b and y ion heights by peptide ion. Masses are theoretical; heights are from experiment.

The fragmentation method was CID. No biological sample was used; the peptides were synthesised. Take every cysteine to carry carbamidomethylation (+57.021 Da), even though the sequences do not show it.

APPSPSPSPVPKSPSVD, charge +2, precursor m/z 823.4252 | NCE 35
-----
  '353.182' '5' = b4
  '417.198' '9' = y4
  '463.253' '1' = y9²⁺
  '504.230' '5' = y5
  '537.267' '4' = b6
  '555.295' '3' = y11²⁺
  '571.814' '1' = b12²⁺
  '598.812' '2' = y12²⁺
  '615.330' '2' = b13²⁺
  '632.325' '3' = y6
  '634.320' '2' = b7
  '647.338' '12' = y13²⁺
  '663.856' '3' = b14²⁺
  '690.854' '6' = y14²⁺
  '707.372' '6' = b15²⁺
  '721.352' '7' = b8
  '729.378' '35' = y7
  '739.380' '100' = y15²⁺
  '756.906' '39' = b16²⁺
  '787.907' '8' = y16²⁺
  '917.473' '35' = b10
  '925.499' '8' = y9
  '1012.531' '1' = y10
  '1014.525' '2' = b11
  '1109.584' '11' = y11
  '1142.620' '8' = b12
  '1196.616' '2' = y12
  '1229.652' '6' = b13
  '1293.668' '15' = y13
  '1380.701' '2' = y14
  '1477.753' '8' = y15
-----

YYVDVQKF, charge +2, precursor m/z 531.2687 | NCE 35
-----
  '166.086' '6' = y1
  '294.181' '8' = y2
  '327.134' '44' = b2
  '368.205' '1' = y6²⁺
  '422.240' '6' = y3
  '426.202' '11' = b3
  '448.729' '6' = b7²⁺
  '521.308' '12' = y4
  '541.229' '5' = b4
  '636.335' '33' = y5
  '640.298' '7' = b5
  '735.404' '100' = y6
  '768.356' '13' = b6
  '896.451' '13' = b7
  '898.467' '5' = y7
-----

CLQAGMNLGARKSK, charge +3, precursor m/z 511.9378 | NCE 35
-----
  '234.145' '2' = y2
  '274.122' '17' = b2
  '402.181' '13' = b3
  '437.267' '4' = y8²⁺
  '473.218' '7' = b4
  '502.787' '14' = y9²⁺
  '530.239' '1' = b5
  '531.298' '43' = y10²⁺
  '566.816' '50' = y11²⁺
  '589.378' '2' = y5
  '630.846' '100' = y12²⁺
  '646.399' '3' = y6
  '650.834' '1' = b12²⁺
  '661.280' '1' = b6
  '687.388' '7' = y13²⁺
  '694.350' '7' = b13²⁺
-----

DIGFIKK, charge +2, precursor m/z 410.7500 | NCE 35
-----
  '147.113' '4' = y1
  '229.118' '14' = b2
  '275.208' '2' = y2
  '286.140' '4' = b3
  '296.694' '3' = y5²⁺
  '353.237' '68' = y6²⁺
  '388.292' '10' = y3
  '433.208' '4' = b4
  '535.360' '5' = y4
  '546.292' '6' = b5
  '592.382' '100' = y5
  '674.387' '1' = b6
-----

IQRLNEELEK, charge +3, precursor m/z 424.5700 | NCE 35
-----
  '147.113' '3' = y1
  '199.629' '3' = b3²⁺
  '242.150' '6' = b2
  '276.155' '2' = y2
  '313.193' '3' = b5²⁺
  '324.166' '1' = y5²⁺
  '377.714' '4' = b6²⁺
  '381.187' '2' = y6²⁺
  '389.239' '7' = y3
  '398.251' '3' = b3
  '442.235' '4' = b7²⁺
  '498.777' '3' = b8²⁺
  '511.335' '1' = b4
  '515.780' '44' = y8²⁺
  '518.282' '6' = y4
  '563.299' '4' = b9²⁺
  '579.809' '100' = y9²⁺
  '625.378' '2' = b5
  '647.325' '5' = y5
  '761.368' '2' = y6
  '883.463' '2' = b7
-----

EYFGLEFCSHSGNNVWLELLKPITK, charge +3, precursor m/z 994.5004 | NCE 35
-----
  '293.113' '2' = b2
  '361.245' '3' = y3
  '406.784' '2' = y7²⁺
  '440.182' '9' = b3
  '458.297' '55' = y4
  '471.305' '4' = y8²⁺
  '497.203' '3' = b4
  '527.847' '7' = y9²⁺
  '586.392' '32' = y5
  '610.287' '7' = b5
  '620.887' '22' = y10²⁺
  '670.421' '5' = y11²⁺
  '679.280' '2' = b11²⁺
  '699.476' '32' = y6
  '707.790' '3' = b12²⁺
  '727.443' '4' = y12²⁺
  '739.330' '8' = b6
  '784.464' '4' = y13²⁺
  '812.560' '41' = y7
  '821.833' '7' = b14²⁺
  '856.491' '34' = y15²⁺
  '871.367' '27' = b15²⁺
  '886.398' '9' = b7
  '925.020' '20' = y16²⁺
  '941.603' '66' = y8
  '964.407' '12' = b16²⁺
  '968.536' '39' = y17²⁺
  '1020.949' '9' = b17²⁺
  '1046.429' '4' = b8
  '1048.552' '51' = y18²⁺
  '1054.687' '55' = y9
  '1085.470' '16' = b18²⁺
  '1122.086' '100' = y19²⁺
  '1133.461' '14' = b9
  '1142.012' '9' = b19²⁺
  '1186.607' '95' = y20²⁺
  '1198.554' '13' = b20²⁺
  '1240.766' '71' = y10
  '1243.149' '25' = y21²⁺
  '1262.602' '9' = b21²⁺
  '1270.520' '7' = b10
  '1271.660' '63' = y22²⁺
  '1339.835' '8' = y11
  '1345.194' '41' = y23²⁺
  '1357.552' '4' = b11
  '1367.670' '7' = b23²⁺
  '1414.573' '3' = b12
  '1418.194' '4' = b24²⁺
  '1426.726' '3' = y24²⁺
  '1453.878' '3' = y12
  '1528.616' '4' = b13
  '1567.921' '1' = y13
  '1624.942' '4' = y14
  '1642.659' '3' = b14
  '1711.974' '2' = y15
  '1741.728' '12' = b15
  '1927.807' '2' = b16
-----

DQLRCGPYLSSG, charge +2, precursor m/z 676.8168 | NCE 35
-----
  '244.093' '4' = b2
  '250.103' '10' = y3
  '357.177' '2' = b3
  '363.187' '5' = y4
  '495.727' '6' = b8²⁺
  '513.278' '19' = b4
  '526.251' '1' = y5
  '552.269' '80' = b9²⁺
  '555.274' '3' = y10²⁺
  '595.785' '100' = b10²⁺
  '619.303' '3' = y11²⁺
  '623.304' '13' = y6
  '639.301' '48' = b11²⁺
  '730.330' '12' = b6
  '827.383' '2' = b7
  '840.356' '14' = y8
  '990.446' '24' = b8
  '996.457' '9' = y9
  '1103.530' '60' = b9
  '1109.541' '7' = y10
  '1190.562' '5' = b10
-----

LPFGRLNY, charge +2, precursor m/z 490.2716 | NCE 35
-----
  '182.081' '1' = y1
  '211.144' '5' = b2
  '358.213' '2' = b3
  '385.203' '10' = y6²⁺
  '399.735' '4' = b7²⁺
  '433.730' '100' = y7²⁺
  '571.335' '1' = b5
  '622.331' '9' = y5
  '684.419' '1' = b6
  '769.399' '22' = y6
  '798.462' '2' = b7
  '866.452' '5' = y7
-----

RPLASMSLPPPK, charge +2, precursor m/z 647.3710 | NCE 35
-----
  '244.166' '9' = y2
  '341.218' '27' = y3
  '372.197' '1' = b7²⁺
  '428.739' '3' = b8²⁺
  '438.271' '65' = y4
  '477.265' '11' = b9²⁺
  '525.314' '3' = b5
  '525.792' '5' = b10²⁺
  '551.355' '3' = y5
  '569.320' '2' = y11²⁺
  '574.318' '3' = b11²⁺
  '638.387' '59' = y6
  '656.355' '2' = b6
  '743.387' '8' = b7
  '769.428' '1' = y7
  '856.471' '100' = b8
  '953.524' '22' = b9
  '1050.576' '2' = b10
  '1137.634' '7' = y11
  '1147.629' '4' = b11
-----

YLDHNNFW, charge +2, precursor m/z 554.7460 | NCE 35
-----
  '205.097' '32' = y1
  '277.155' '2' = b2
  '352.166' '9' = y2
  '392.182' '2' = b3
  '452.701' '9' = b7²⁺
  '466.208' '2' = y3
  '529.241' '2' = b4
  '643.283' '2' = b5
  '717.310' '2' = y5
  '757.326' '12' = b6
  '832.337' '7' = y6
  '904.395' '100' = b7
-----

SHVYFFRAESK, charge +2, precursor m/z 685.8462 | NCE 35
-----
  '225.098' '33' = b2
  '234.145' '14' = y2
  '324.167' '49' = b3
  '434.225' '5' = y4
  '442.735' '2' = y7²⁺
  '469.238' '3' = b7²⁺
  '487.230' '14' = b4
  '524.267' '2' = y8²⁺
  '569.277' '16' = b9²⁺
  '573.801' '10' = y9²⁺
  '590.326' '11' = y5
  '612.793' '18' = b10²⁺
  '634.298' '12' = b5
  '642.330' '17' = y10²⁺
  '737.394' '22' = y6
  '781.367' '7' = b6
  '884.462' '37' = y7
  '937.468' '10' = b7
  '1008.505' '5' = b8
  '1047.526' '100' = y8
  '1137.548' '58' = b9
  '1146.594' '73' = y9
  '1224.580' '9' = b10
-----